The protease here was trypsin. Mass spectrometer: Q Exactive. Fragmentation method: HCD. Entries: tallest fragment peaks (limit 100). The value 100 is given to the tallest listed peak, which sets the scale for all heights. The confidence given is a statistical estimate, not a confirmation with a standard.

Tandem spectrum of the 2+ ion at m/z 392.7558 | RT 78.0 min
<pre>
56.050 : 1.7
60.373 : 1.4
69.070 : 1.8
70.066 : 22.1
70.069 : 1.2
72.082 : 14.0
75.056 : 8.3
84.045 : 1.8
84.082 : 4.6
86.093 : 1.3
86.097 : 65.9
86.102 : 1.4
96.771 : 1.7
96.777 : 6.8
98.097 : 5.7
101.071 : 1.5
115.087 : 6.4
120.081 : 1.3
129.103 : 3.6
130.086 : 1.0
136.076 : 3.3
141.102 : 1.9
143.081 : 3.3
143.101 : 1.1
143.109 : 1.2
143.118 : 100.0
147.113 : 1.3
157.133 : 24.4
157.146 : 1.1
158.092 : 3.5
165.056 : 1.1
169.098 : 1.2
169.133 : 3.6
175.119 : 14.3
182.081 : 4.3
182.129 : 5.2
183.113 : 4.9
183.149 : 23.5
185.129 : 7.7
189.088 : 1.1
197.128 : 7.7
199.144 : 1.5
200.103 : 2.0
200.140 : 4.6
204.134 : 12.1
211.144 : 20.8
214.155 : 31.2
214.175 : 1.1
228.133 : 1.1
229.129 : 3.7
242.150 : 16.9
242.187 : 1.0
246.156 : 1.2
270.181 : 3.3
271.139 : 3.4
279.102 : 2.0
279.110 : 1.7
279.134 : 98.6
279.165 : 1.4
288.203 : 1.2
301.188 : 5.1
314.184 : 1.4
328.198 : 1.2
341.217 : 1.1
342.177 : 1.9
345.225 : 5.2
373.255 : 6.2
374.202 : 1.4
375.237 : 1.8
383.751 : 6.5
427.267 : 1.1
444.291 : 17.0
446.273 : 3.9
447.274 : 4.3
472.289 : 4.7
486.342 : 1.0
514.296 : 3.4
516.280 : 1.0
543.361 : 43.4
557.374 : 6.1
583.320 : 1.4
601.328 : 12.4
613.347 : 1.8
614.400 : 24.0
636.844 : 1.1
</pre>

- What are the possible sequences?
  [Carbamidomethyl]-IAVVVAR (0.85)

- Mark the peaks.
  {"72.082": "Imm-V", "86.097": "Imm-L/I", "143.118": "a1", "158.092": "y1-NH3", "175.119": "y1", "199.144": "int VV", "214.155": "a2", "229.129": "y2-NH3", "242.150": "b2", "246.156": "y2", "270.181": "int AVV", "328.198": "y3-NH3", "341.217": "b3", "345.225": "y3", "383.751": "prec-H2O++", "427.267": "y4-NH3", "444.291": "y4", "543.361": "y5", "614.400": "y6"}